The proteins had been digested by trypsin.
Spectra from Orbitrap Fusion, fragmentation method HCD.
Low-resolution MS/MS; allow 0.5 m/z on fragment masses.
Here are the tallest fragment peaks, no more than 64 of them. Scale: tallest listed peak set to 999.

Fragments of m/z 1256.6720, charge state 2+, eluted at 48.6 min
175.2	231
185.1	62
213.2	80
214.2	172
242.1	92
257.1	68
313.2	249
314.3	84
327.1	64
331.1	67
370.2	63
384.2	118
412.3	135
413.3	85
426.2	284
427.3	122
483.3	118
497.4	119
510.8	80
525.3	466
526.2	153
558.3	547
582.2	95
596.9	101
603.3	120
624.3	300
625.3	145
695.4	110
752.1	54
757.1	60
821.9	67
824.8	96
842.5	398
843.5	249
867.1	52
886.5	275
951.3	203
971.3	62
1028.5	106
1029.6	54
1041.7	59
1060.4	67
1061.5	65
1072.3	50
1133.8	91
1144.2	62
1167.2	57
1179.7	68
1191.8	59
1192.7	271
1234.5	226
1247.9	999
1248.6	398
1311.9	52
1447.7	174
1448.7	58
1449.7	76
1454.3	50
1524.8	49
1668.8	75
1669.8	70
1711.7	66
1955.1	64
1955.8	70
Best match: LQQIEEETGLTIEQVKDINRR
Confidence: high, 99%
Modifications: none
Molecular formula: C106H182N32O38
Theoretical neutral mass: 2511.3293 Da
Precursor mass error: +0.1 ppm
Intensity explained: 46%
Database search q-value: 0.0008
Measured neutral mass: 2511.329 Da
Residues whose order the peaks leave open: L1-Q2, G9-V15, K16-D17, I18-N19
What each peak is: 175.2 -> y1+, 214.2 -> a2+, 242.1 -> b2+, 313.2 -> y2-H2O+, 331.1 -> y2+, 370.2 -> b3+, 483.3 -> b4+, 558.3 -> y4+, 821.9 -> y14++, 842.5 -> a7+, 886.5 -> y15++, 951.3 -> y16++, 971.3 -> b8+, 1028.5 -> y8+ or b9+, 1072.3 -> y18++, 1247.9 -> prec-H2O++, 1248.6 -> prec-NH3++, 1524.8 -> y13-NH3+, 1711.7 -> b15+, 1955.1 -> b17+